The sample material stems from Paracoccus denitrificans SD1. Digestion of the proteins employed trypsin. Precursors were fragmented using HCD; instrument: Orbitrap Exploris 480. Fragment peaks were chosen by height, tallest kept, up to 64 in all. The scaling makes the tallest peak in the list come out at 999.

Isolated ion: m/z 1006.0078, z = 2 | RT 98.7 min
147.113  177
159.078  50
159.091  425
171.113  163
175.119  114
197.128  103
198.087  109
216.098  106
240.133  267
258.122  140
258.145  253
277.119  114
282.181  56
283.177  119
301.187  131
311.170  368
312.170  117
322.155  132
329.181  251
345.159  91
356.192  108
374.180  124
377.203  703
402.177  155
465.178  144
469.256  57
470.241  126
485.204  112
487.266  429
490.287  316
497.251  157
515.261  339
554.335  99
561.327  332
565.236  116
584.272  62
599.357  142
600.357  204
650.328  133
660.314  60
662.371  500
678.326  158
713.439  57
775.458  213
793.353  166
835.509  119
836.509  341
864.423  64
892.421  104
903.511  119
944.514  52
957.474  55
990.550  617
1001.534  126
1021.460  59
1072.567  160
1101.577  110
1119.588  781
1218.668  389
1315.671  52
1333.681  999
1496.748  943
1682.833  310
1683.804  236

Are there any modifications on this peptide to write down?
Modifications to report: none.

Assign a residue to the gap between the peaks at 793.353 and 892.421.
The spacing comes out at 99.068. That corresponds to valine (V), residue mass 99.068.

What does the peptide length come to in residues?
The peptide has 18 residues.

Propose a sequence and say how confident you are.
LGSAWYDVESQITAITEK, probability 99%

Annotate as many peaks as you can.
147.11 = y1 | 159.09 = W immonium | 171.11 = b2 | 198.09 = int(SQ-H2O) | 216.10 = int(SQ) | 240.13 = b3-H2O | 258.12 = int(AW) | 258.15 = b3 | 301.19 = a4 | 311.17 = b4-H2O | 329.18 = b4 | 345.16 = int(SAW) | 377.20 = y3 | 402.18 = int(GSAW) | 465.18 = int(WYD) | 487.27 = y9-NH3++ | 490.29 = y4 | 497.25 = b5-H2O | 515.26 = b5 | 561.33 = y5 | 650.33 = a6 | 660.31 = b6-H2O | 662.37 = y6 | 678.33 = b6 | 775.46 = y7 | 793.35 = b7 | 864.42 = a8 | 892.42 = b8 | 903.51 = y8 | 990.55 = y9 | 1021.46 = b9 | 1101.58 = y10-H2O | 1119.59 = y10 | 1218.67 = y11 | 1315.67 = y12-H2O | 1333.68 = y12 | 1496.75 = y13 | 1682.83 = y14